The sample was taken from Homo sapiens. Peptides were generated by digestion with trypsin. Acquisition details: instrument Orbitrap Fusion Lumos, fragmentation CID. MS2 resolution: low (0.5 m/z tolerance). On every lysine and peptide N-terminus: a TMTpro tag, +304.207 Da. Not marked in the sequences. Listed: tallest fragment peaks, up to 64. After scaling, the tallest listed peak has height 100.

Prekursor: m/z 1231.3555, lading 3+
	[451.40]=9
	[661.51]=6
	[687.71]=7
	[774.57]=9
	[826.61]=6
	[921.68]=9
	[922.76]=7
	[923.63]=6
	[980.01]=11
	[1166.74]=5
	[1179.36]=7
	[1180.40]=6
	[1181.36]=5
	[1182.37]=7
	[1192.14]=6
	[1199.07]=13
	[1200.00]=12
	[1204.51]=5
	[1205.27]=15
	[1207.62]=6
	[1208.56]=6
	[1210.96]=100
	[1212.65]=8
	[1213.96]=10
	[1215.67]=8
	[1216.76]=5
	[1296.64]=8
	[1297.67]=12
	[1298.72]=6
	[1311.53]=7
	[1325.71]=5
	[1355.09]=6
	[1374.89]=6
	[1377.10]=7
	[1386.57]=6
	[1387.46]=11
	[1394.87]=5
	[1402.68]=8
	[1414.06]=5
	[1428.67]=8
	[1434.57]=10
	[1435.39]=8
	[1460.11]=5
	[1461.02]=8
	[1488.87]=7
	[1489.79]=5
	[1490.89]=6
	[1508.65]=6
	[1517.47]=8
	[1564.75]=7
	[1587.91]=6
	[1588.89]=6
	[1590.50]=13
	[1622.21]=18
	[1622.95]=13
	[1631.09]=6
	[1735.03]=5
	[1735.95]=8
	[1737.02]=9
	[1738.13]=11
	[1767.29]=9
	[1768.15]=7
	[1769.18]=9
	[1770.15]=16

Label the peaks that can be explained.
y1 +K (451.40) | y4 +FLD (826.61) | y6++ +KD (687.71) | y8 +VD (1587.91) | y12++ (980.01) | y16++ (1199.07) | y20++ (1386.57) | y21++ +F (1460.11) | b4 (774.57) | b5 +F (921.68) | b9 (1296.64) | b13 (1735.03) | y8 isotope (1588.89)

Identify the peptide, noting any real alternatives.
ENILFGM(+15.99)GNPLLDISAVVDKDFLDK (confident)

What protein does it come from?
Adenosine kinase (ADK, P55263), residues 23 to 47.

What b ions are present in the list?
b4, b5, b9 and b13.